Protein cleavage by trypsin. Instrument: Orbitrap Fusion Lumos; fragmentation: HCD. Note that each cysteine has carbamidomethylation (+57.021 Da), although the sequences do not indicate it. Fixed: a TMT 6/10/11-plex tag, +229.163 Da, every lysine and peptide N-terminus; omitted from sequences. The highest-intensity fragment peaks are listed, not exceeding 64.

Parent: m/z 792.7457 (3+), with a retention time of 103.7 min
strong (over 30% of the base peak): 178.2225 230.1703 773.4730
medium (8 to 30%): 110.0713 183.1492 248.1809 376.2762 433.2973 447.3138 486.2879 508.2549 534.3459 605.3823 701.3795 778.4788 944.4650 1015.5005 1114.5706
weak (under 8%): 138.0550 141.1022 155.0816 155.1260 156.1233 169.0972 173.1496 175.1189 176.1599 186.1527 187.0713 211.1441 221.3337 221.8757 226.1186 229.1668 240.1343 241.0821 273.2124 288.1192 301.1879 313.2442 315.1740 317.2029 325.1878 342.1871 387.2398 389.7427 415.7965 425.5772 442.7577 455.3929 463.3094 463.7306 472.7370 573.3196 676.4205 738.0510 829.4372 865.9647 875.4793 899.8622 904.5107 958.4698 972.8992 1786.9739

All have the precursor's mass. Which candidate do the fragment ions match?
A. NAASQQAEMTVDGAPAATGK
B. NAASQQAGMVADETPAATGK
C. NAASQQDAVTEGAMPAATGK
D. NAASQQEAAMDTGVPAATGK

C, i.e. NAASQQDAVTEGAMPAATGK. How many b and y ions does each candidate match? 11 for A, 11 for B, 15 for C and 12 for D.

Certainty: high, 99%
Labelled peaks:
ion	m/z
y(1)	376.2762
y(2)	433.2973
y(3)	534.3459
y(4)	605.3823
y(5)	676.4205
y(6)	773.4730
y(6)^2	387.2398
y(7)	904.5107
b(3)	486.2879
b(4)	573.3196
b(5)	701.3795
b(6)	829.4372
b(7)	944.4650
b(8)	1015.5005
b(9)	1114.5706
internal PAA	240.1343
internal TEG	288.1192
cleaved tag	230.1703